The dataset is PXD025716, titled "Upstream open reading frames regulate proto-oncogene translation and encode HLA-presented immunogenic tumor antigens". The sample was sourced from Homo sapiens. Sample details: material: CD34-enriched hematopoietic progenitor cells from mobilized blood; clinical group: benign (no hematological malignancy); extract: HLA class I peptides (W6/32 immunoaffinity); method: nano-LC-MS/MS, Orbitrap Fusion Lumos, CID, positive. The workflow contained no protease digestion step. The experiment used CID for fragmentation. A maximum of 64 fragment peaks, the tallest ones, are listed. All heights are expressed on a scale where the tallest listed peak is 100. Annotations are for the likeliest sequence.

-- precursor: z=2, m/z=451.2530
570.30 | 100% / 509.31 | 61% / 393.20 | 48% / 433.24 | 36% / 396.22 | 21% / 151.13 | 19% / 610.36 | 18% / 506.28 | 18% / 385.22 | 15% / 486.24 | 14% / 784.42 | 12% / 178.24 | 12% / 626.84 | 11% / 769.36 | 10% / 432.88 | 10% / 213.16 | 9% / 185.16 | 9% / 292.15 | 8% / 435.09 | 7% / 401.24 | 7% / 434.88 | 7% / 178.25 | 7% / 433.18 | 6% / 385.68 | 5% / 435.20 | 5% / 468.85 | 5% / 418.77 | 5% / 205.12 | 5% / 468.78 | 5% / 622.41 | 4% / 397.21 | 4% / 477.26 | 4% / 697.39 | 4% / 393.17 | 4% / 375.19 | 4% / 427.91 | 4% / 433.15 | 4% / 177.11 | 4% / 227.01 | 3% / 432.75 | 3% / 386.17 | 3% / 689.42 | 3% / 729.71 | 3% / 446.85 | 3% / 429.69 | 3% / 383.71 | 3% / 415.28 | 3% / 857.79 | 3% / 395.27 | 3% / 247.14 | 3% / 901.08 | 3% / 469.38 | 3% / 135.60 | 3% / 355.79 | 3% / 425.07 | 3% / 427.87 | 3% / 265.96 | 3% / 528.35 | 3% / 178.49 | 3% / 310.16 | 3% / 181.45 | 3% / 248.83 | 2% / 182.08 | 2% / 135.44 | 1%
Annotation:
m/z 205.12: y(2)
m/z 292.15: y(3)
m/z 375.19: y(4)-H2O
m/z 393.20: y(4)
m/z 396.22: b(4)
m/z 506.28: y(5)
m/z 509.31: b(5)
m/z 610.36: b(6)
m/z 697.39: b(7)
m/z 784.42: b(8)
Ranked matches:
  APNILTSSV | secure, 99%
Calculated mass: 900.4916 Da
Precursor error: -0.2 ppm
Explained intensity: 33%
Backbone bonds with an ion: 5 of 8
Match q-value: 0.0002
From protein: Transcriptional activator Myb (MYB, P10242)
Organism: Homo sapiens
Measured neutral mass: 900.491 Da
Residues the ladder does not order: A1-I4